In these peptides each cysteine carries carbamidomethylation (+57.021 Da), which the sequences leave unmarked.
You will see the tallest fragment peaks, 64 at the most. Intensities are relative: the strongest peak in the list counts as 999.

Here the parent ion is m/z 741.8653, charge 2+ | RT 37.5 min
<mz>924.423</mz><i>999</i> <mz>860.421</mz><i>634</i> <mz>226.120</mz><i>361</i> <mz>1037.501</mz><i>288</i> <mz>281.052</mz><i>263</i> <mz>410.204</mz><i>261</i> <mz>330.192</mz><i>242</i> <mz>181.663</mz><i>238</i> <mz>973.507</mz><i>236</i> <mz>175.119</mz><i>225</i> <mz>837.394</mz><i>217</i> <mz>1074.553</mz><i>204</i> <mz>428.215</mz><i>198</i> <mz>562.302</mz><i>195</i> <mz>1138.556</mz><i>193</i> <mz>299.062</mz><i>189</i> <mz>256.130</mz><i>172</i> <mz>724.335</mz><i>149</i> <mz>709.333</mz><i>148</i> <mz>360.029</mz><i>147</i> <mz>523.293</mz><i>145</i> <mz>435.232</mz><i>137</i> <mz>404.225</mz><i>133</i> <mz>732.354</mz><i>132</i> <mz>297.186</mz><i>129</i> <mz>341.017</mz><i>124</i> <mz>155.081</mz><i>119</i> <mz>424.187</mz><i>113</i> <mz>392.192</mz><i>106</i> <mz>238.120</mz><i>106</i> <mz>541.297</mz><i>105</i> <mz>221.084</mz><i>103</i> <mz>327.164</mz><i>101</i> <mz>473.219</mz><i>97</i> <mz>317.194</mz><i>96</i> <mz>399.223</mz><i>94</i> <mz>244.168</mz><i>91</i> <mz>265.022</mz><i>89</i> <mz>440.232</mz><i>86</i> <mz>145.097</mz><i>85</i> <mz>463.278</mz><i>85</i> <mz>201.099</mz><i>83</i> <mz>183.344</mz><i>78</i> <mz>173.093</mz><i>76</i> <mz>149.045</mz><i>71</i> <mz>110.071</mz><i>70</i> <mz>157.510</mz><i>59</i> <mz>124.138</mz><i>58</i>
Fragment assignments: y1 +R 175.119, y3 +AA 317.194, y4 +S 404.225, y6 +SA 562.302, y7 +M[Oxidation] 709.333, y8 +Q 837.394, y9 +S 924.423, y10 +I 1037.501, y11 +T 1138.556, b2 +AT 173.093, y9-CH4SO 860.421, y10-CH4SO 973.507, y11-CH4SO 1074.553, b2-H2O 155.081, b3-H2O 226.120, b4-H2O 327.164, b5-H2O 428.215, b6-H2O 541.297, a2 145.097
Rank 1: ATATTISQM[Oxidation]SASAAR
Confidence in the match: 99%
Formula: C58H103N19O24S | Monoisotopic mass: 1481.7144 Da | Mass error: +1.1 ppm | Explained intensity: 55% | Cleavages seen: 10 of 14 | From protein: Probable enoyl-CoA hydratase EchA8 (echA8, P9WNN9) | Location: 191-205 | Observed mass: 1481.716 Da

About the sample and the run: The sample was taken from Mycobacterium tuberculosis H37Rv. Cultures induced with anhydrotetracycline 36 h, labelled with azidohomoalanine 12 h; newly synthesized proteins captured on alkyne click-chemistry resin, on-column trypsin digestion; label-free LC-MS/MS on Orbitrap Eclipse. The peptides come from proteins digested with trypsin. The spectra were recorded on Orbitrap Eclipse.